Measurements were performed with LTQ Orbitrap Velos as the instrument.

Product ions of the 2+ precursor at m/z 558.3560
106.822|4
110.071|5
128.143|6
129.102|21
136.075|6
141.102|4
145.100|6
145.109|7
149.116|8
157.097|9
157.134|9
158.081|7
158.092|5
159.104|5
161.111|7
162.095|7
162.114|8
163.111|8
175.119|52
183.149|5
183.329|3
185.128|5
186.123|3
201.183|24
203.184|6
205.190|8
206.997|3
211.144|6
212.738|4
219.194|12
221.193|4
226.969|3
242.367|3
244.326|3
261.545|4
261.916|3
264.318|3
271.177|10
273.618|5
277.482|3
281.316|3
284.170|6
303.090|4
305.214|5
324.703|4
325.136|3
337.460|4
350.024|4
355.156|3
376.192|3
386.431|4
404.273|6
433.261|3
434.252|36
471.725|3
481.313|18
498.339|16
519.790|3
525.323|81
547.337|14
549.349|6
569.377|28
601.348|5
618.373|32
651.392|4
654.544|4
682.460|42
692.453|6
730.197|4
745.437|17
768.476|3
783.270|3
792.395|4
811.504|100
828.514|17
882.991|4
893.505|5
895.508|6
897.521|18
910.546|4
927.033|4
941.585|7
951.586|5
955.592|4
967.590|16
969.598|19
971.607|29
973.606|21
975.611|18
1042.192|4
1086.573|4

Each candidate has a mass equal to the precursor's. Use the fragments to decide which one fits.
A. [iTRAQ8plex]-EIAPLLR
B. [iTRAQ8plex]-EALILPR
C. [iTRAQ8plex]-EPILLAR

Selected: A, [iTRAQ8plex]-EIAPLLR. Count of matched b and y ions: 9 for A, 6 for B and 4 for C.

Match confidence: 99%
Peak identities:
175.119: y1
498.339: y4
569.377: y5
682.460: y6
434.252: b1
547.337: b2
618.373: b3
828.514: b5
941.585: b6
158.092: y1-NH3
271.177: y2-NH3
481.313: y4-NH3
549.349: precursor-H2O++
305.214: whole tag